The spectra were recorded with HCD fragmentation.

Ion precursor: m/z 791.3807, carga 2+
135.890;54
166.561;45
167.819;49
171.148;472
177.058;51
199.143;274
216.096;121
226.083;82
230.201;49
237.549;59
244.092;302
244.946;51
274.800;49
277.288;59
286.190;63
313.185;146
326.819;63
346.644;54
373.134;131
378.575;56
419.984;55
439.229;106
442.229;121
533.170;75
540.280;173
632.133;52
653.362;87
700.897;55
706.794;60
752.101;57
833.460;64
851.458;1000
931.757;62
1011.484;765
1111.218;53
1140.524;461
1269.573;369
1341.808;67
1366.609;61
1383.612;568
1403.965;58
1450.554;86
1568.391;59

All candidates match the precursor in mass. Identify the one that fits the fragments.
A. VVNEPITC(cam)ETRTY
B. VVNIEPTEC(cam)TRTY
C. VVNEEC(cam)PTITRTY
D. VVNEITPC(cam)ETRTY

C fits best.

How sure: almost certain
Ion assignments: 439.229 = y3; 540.280 = y4; 653.362 = y5; 851.458 = y7; 1011.484 = y8; 1140.524 = y9; 1269.573 = y10; 1383.612 = y11; 199.143 = b2; 313.185 = b3; 442.229 = b4; 833.460 = y7-H2O; 1366.609 = y11-NH3; 171.148 = a2; 216.096 = internal NE-CO; 226.083 = internal NE-H2O; 244.092 = internal NE; 373.134 = internal NEE